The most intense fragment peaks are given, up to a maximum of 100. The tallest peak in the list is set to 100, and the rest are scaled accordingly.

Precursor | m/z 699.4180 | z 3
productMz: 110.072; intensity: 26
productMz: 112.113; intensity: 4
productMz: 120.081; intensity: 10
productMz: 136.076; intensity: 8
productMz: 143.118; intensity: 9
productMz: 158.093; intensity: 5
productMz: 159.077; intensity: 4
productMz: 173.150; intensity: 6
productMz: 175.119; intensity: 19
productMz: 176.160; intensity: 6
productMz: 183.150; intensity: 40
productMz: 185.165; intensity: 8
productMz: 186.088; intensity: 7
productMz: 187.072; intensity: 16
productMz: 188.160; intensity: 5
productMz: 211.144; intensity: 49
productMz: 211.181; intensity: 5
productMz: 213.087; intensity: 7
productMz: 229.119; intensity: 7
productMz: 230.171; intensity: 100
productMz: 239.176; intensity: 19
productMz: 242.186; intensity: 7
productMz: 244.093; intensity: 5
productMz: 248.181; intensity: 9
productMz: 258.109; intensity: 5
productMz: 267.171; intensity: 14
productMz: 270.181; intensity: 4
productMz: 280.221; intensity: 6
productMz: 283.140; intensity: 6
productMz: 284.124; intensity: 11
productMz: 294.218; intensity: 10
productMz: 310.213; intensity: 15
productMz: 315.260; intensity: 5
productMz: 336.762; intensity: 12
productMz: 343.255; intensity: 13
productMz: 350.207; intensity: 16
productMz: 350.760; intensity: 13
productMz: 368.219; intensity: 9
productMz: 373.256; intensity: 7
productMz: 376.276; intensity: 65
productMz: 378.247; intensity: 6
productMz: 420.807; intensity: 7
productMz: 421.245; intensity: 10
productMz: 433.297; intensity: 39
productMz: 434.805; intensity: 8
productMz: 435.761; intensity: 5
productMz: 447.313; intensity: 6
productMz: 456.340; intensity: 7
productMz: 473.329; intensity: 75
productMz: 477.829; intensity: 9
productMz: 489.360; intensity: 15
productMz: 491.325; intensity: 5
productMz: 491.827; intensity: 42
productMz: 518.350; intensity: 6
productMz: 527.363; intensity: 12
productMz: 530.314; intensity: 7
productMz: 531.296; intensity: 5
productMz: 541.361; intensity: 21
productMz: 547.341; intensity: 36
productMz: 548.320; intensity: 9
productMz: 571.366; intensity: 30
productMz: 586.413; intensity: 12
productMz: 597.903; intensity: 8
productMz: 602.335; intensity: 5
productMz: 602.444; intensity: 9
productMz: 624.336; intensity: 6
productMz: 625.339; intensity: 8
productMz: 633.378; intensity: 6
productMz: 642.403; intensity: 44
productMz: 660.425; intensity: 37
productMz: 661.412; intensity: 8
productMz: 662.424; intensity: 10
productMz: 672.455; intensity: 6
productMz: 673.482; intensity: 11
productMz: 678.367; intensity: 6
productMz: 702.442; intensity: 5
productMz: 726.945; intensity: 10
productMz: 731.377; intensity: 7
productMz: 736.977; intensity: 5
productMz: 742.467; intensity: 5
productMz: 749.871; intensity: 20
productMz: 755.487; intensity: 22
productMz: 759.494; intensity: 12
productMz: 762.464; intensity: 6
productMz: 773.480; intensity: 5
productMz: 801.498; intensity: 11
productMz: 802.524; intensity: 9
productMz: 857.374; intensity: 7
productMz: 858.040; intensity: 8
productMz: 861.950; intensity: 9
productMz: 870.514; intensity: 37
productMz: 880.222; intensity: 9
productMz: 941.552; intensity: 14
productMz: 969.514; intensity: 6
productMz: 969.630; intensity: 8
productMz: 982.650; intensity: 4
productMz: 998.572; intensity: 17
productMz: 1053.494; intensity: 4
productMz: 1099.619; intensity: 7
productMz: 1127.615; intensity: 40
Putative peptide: (+229.16)-LLDAIDAGEPLVLNGK(+229.16) (99%)
Mods: a TMT 6/10/11-plex tag on the N-terminus and a TMT 6/10/11-plex tag on K16; Precursor mass error: +1.3 ppm; Explained intensity: 41%; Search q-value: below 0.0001; From protein: Photosystem I P700 chlorophyll a apoprotein A1 (psaA, Q31LJ0); Protein's organism: Synechococcus elongatus; Order not fixed by the main ion series: P10-L11
Marked peaks:
y1 376.276
y2 433.297
y3 547.341
y4 660.425
y5 759.494
y7 969.630
b1 343.255
b2 456.340
b3 571.366
b4 642.403
b5 755.487
b6 870.514
b7 941.552
b8 998.572
b9 1127.615
y3-NH3 530.314
y5-NH3 742.467
a1 315.260
a9 1099.619
int. DAG 244.093
int. AGE 258.109
int. GEP 284.124
int. PLV 310.213
cleaved tag 230.171

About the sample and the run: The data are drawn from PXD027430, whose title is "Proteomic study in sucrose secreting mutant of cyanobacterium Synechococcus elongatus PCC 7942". The sample originates from Synechococcus elongatus PCC 7942 = FACHB-805. Conditions of this sample: strain: PCC 7942. Digestion of the proteins employed trypsin. Run on Q Exactive HF.